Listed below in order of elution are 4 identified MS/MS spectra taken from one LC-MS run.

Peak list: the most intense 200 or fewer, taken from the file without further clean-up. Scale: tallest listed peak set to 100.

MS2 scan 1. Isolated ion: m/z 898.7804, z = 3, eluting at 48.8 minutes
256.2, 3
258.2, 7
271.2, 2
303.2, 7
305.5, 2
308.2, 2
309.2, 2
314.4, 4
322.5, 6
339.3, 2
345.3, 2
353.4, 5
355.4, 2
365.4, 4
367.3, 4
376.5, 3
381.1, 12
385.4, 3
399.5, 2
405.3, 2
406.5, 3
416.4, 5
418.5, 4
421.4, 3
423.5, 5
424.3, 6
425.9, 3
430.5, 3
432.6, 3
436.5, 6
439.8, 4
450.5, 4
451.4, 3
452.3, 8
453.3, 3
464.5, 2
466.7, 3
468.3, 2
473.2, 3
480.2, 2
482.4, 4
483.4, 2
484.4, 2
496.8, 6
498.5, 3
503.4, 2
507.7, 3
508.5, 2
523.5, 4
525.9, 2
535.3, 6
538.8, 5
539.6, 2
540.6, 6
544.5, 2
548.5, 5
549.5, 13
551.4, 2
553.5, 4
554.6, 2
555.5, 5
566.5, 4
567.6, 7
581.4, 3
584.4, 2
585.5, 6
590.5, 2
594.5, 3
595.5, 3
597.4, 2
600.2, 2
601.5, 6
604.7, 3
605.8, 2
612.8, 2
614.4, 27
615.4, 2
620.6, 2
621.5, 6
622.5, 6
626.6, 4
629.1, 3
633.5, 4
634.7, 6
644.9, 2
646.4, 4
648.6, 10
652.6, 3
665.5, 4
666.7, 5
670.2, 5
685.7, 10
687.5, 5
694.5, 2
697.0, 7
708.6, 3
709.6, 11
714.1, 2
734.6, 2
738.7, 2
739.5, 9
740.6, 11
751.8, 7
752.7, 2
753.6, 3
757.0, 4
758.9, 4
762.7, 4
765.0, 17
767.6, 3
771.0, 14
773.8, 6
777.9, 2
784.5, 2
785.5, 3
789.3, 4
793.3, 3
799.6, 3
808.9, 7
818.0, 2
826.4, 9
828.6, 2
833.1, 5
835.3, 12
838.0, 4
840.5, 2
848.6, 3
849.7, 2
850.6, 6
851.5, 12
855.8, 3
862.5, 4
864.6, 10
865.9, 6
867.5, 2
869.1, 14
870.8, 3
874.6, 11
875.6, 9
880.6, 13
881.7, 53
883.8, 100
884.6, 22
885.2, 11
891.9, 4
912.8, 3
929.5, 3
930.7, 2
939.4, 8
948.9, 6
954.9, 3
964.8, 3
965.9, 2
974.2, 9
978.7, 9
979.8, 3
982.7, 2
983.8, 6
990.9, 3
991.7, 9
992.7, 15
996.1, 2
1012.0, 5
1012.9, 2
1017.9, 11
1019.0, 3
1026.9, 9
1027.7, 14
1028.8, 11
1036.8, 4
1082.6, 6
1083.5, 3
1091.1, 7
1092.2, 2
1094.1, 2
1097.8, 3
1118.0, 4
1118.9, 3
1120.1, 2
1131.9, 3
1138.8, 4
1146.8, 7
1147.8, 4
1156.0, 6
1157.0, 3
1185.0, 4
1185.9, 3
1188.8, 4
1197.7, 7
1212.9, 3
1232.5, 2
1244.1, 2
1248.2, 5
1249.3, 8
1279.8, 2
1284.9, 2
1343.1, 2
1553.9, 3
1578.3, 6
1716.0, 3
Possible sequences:
- VTALEQASEPPRPAEHLEPSHDAGR (prob. 0.90)
Ions assigned: y3 = 303.2, a6 = 614.4, y7 = 739.5, y21 3+ = 771.0, y15 2+ = 835.3, y16-H2O 2+ = 874.6, y16 2+ = 883.8, b9 = 929.5, b9 isotope = 930.7, y17-NH3 2+ or y17-H2O 2+ = 939.4, b18 2+ = 978.7, y18 2+ = 991.7, b19-H2O 2+ or y19-H2O 2+ = 1017.9, y19 2+ or b19 2+ = 1026.9, b12 = 1279.8

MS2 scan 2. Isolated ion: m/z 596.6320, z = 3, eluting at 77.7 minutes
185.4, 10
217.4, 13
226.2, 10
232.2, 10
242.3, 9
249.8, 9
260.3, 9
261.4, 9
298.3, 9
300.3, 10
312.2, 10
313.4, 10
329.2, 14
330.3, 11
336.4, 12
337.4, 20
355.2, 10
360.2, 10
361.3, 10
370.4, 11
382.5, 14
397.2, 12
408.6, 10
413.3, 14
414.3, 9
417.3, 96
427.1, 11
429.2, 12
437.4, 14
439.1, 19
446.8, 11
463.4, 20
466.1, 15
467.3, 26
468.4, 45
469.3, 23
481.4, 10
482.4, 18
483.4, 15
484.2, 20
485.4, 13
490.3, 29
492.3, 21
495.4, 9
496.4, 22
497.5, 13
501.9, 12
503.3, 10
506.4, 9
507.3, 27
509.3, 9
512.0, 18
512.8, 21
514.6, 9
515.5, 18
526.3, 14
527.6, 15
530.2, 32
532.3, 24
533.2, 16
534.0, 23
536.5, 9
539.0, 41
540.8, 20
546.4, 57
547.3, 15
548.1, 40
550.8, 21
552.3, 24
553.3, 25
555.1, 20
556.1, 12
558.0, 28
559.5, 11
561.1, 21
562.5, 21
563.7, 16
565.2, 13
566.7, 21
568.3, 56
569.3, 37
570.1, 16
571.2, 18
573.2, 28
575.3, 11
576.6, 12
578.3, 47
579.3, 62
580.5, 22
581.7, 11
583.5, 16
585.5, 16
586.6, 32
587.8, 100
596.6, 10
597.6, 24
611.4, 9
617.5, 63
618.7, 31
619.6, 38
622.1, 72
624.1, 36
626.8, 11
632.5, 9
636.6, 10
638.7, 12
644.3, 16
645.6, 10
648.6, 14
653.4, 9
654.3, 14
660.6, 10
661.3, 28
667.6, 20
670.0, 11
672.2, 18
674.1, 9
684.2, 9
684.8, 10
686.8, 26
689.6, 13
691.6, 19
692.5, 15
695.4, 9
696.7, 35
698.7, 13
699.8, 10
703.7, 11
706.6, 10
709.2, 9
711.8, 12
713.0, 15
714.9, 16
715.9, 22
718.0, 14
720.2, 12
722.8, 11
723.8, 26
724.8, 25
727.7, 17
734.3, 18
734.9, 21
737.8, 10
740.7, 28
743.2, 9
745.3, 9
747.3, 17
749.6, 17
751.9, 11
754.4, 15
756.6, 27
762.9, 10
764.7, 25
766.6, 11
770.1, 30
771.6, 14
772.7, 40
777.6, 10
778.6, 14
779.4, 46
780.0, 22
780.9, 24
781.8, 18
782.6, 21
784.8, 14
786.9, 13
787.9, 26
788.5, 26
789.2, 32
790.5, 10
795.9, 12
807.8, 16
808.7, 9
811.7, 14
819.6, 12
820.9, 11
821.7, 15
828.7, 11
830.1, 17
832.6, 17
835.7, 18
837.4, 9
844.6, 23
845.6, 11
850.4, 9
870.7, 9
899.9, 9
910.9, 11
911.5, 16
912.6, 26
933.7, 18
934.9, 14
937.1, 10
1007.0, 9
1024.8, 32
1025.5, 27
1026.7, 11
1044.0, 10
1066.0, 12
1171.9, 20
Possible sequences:
- IPELEEAELFAEGQGR (prob. 0.99)
Ions assigned: y2 = 232.2, y3 = 360.2, y4 = 417.3, y5 = 546.4, y5 isotope = 547.3, b10 2+ = 586.6, y6 = 617.5, b11 2+ = 622.1, b14 2+ = 779.4, b7 = 782.6, b8 = 911.5, b9 = 1024.8

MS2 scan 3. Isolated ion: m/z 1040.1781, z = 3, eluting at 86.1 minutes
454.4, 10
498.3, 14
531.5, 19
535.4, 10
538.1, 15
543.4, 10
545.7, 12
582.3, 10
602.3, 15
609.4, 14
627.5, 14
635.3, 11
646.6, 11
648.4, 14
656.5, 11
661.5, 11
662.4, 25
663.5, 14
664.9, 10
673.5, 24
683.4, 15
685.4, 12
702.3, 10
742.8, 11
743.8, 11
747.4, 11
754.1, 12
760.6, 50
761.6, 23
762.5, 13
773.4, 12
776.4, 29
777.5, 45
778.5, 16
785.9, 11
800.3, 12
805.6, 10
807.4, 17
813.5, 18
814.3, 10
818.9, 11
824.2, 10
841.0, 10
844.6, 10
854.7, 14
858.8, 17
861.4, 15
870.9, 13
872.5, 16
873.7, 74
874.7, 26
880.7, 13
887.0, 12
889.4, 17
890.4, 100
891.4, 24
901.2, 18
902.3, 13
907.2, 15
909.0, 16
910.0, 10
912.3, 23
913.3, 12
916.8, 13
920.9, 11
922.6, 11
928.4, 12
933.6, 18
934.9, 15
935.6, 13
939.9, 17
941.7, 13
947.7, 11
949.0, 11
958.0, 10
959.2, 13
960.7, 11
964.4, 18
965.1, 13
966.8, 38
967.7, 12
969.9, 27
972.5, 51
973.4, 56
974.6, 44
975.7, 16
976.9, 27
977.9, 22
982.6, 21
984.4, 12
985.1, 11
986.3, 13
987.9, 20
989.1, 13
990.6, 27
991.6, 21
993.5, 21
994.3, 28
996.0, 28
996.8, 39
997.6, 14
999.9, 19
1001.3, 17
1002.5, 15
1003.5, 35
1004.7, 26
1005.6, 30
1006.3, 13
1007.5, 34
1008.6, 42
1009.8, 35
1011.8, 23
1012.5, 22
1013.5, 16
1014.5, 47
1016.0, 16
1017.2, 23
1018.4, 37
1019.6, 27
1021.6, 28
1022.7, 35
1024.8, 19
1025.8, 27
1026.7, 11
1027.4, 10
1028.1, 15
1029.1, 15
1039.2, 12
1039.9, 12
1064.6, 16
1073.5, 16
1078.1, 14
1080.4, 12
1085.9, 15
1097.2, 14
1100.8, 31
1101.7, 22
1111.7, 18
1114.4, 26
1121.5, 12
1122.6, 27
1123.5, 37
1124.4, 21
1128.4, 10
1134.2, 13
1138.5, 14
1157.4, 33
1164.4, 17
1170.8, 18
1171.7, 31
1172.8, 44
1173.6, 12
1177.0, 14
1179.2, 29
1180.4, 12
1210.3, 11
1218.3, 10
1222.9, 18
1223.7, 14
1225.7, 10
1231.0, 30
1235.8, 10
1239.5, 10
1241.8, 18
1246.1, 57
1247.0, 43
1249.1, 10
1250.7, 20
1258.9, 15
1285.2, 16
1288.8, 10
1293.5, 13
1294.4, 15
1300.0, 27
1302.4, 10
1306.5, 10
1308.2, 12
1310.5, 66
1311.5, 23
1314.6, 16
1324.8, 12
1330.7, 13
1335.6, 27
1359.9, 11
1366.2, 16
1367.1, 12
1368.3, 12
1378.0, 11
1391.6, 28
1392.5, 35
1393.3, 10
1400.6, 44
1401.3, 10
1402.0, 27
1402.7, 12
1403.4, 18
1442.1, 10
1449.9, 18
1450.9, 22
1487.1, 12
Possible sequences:
- ANQAIQM[+15.9949]ACQSLGEPGCTQAQVLSAATIVAK (prob. 0.90)
Ions assigned: b5 = 498.3, y6 = 602.3, y7 = 673.5, y8 = 760.6, y8 isotope = 761.6, b7 = 773.4, y9 = 873.7, y9 isotope = 874.7, y10 = 972.5, y21 2+ = 1022.7, y11 = 1100.8, y11 isotope = 1101.7, b22 2+ = 1123.5, y12 = 1171.7, y14 = 1400.6, y28 2+ = 1403.4

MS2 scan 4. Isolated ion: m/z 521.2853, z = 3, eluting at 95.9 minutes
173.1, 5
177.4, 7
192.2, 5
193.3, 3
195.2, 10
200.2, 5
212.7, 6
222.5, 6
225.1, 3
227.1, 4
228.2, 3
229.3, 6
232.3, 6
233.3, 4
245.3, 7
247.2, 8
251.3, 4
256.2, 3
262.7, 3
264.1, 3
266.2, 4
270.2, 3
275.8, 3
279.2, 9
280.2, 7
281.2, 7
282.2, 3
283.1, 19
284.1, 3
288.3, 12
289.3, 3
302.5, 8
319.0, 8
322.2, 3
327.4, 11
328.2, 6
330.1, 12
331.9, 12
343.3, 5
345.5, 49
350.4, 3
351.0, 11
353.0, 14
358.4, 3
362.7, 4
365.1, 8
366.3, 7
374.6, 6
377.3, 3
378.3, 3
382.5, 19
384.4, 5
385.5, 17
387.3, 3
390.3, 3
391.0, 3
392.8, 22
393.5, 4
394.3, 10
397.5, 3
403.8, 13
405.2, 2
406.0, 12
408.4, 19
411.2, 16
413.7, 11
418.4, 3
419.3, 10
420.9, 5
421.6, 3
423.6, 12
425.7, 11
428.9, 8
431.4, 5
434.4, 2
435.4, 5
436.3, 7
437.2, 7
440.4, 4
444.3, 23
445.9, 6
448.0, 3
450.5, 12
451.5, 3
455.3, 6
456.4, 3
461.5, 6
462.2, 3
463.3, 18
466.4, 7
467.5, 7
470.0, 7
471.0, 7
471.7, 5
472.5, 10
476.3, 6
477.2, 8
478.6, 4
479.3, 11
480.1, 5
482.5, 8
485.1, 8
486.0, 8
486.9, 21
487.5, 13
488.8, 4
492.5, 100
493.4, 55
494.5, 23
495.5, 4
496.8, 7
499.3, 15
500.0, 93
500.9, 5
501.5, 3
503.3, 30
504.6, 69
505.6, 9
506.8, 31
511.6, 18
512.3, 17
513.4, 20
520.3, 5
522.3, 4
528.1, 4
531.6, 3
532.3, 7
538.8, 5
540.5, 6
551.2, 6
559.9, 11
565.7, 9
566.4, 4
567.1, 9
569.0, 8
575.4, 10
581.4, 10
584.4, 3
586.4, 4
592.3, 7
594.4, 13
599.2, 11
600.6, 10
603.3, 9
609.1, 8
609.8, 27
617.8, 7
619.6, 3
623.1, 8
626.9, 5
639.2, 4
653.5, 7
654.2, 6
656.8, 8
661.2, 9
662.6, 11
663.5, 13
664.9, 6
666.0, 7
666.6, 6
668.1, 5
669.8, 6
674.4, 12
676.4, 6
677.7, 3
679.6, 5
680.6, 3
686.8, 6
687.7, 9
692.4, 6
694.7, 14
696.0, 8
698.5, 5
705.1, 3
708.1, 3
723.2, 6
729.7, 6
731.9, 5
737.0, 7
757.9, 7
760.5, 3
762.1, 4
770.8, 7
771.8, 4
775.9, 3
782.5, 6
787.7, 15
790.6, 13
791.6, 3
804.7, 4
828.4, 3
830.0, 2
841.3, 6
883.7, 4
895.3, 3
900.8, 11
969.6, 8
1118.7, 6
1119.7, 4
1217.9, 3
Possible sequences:
- VPINESFISMVIGR (prob. 0.90)
Ions assigned: y2 = 232.3, y3-H2O = 327.4, y3 = 345.5, y4 = 444.3, b10 2+ = 559.9, y5 = 575.4, b11 2+ = 609.8, y6 = 662.6, b13 2+ = 694.7, b7 = 787.7, b8 = 900.8, b10 = 1118.7, b10 isotope = 1119.7, b11 = 1217.9

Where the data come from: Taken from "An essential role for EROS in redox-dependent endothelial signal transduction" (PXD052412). Organism(s): Homo sapiens. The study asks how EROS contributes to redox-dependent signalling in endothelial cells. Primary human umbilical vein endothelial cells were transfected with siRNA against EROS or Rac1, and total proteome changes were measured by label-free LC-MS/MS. Proteins were digested with trypsin. MS2 spectra: CID, acquired on LTQ Orbitrap Elite. Fragments were measured at unit resolution, so match them within 0.5 m/z.